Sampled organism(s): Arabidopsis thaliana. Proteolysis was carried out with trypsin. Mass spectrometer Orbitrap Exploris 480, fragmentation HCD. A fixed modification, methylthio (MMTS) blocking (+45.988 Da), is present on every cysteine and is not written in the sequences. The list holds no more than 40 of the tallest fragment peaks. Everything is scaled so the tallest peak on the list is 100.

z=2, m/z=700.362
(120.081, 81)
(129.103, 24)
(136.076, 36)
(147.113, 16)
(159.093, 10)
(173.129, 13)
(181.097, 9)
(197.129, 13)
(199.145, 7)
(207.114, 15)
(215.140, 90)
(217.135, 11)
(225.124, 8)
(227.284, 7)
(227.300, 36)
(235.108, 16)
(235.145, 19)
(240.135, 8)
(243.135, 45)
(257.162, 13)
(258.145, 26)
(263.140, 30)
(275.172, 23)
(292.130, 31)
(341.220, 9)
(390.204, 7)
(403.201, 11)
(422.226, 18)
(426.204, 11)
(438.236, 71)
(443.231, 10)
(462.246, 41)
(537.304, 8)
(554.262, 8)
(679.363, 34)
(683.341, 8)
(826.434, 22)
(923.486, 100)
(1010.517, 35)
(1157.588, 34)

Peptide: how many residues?
The peptide has 13 residues.

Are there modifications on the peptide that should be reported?
Modifications to report: none.

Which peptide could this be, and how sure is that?
EIFSPFGTVTSSK 0.99

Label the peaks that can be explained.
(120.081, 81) Imm-F
(129.103, 24) y1-18
(136.076, 36) n/a
(147.113, 16) y1
(159.093, 10) n/a
(173.129, 13) n/a
(181.097, 9) n/a
(197.129, 13) n/a
(199.145, 7) n/a
(207.114, 15) int FS-28
(215.140, 90) a2
(217.135, 11) n/a
(225.124, 8) b2-18
(227.284, 7) n/a
(227.300, 36) n/a
(235.108, 16) int FS
(235.145, 19) n/a
(240.135, 8) int GTV-18
(243.135, 45) b2
(257.162, 13) n/a
(258.145, 26) int GTV
(263.140, 30) n/a
(275.172, 23) n/a
(292.130, 31) n/a
(341.220, 9) n/a
(390.204, 7) b3
(403.201, 11) int PFGT
(422.226, 18) y4
(426.204, 11) n/a
(438.236, 71) n/a
(443.231, 10) n/a
(462.246, 41) y9^2
(537.304, 8) n/a
(554.262, 8) n/a
(679.363, 34) y7
(683.341, 8) n/a
(826.434, 22) y8
(923.486, 100) y9
(1010.517, 35) y10
(1157.588, 34) y11

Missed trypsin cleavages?
Count: 0.